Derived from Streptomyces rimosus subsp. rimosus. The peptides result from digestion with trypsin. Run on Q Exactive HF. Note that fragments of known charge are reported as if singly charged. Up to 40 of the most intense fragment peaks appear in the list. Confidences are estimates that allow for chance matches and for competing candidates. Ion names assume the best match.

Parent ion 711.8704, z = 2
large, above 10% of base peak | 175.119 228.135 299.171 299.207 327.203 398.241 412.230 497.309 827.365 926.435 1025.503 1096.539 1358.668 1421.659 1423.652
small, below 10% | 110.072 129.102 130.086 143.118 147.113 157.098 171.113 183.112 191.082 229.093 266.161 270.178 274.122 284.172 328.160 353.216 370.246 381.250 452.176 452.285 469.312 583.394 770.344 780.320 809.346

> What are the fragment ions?
- 110.072: imm. H
- 129.102: a2
- 130.086: y1-NH3
- 143.118: AV-CO internal
- 147.113: y1
- 157.098: b2
- 171.113: AV internal
- 228.135: b3
- 266.161: y2-H2O
- 284.172: y2
- 299.171: GAVA internal
- 299.207: a4
- 327.203: b4
- 370.246: a5
- 398.241: b5
- 412.230: y4
- 469.312: a6
- 497.309: b6
- 770.344: y7
- 827.365: y8
- 926.435: y9
- 1025.503: y10
- 1096.539: y11

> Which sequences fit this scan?
VGAVAVVGNEDGAHK
Est. probability: 99%

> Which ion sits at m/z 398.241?
m/z: 398.241 | Ion: b5 | Description: the first 5 residues (VGAVA), charge 1+

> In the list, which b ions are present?
b2, b3, b4, b5 and b6.

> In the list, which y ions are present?
y1, y2, y4, y7, y8, y9, y10 and y11.